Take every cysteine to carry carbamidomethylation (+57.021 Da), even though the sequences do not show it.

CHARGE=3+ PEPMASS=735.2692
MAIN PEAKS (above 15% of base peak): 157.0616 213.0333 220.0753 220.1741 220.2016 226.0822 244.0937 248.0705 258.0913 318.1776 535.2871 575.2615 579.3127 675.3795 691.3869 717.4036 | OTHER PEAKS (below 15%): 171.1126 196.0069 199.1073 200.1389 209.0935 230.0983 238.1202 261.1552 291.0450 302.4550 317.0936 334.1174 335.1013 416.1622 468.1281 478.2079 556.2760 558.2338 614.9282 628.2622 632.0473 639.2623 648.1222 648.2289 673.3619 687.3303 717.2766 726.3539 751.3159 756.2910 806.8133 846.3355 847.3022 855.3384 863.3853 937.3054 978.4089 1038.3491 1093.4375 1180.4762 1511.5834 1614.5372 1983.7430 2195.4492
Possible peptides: {"SCSCPTGCNSDDKCPCGNK": "99%"}
Mods: only the fixed ones
Molecular formula: C80H130N28O35S5
Protein match: Copper metallothionein 1-1 (CUP1-1, P0CX80)
Position in protein: 31-49
Species: Saccharomyces cerevisiae
Measured neutral mass: 2202.786 Da
Stretches of unproven order: S1-C2, G7-N9, K13-C14, N18-K19
Ion assignments: y2 261.1552, y3 318.1776, y4 478.2079, y5 575.2615, y7 863.3853, y8 978.4089, y9 1093.4375, y10 1180.4762, y13 1511.5834, y13^2 756.2910, y14^2 806.8133, y15^2 855.3384, b2 248.0705, b3 335.1013, y5-NH3 558.2338, y15-H2O^2 846.3355, b3-H2O 317.0936, a2 220.0753, internal CPTG 416.1622

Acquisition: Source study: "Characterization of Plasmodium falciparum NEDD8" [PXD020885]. Derived from Saccharomyces cerevisiae. Experimental condition: strain: BY4741; material: anti-HA immunoprecipitate of cell lysate; genotype: rub1 deletion expressing HA-tagged P. falciparum NEDD8; treatment: anti-HA immunoprecipitation; medium: YPD; extract: in-gel tryptic digest. enzyme=trypsin. Instrument: Q Exactive HF, HCD.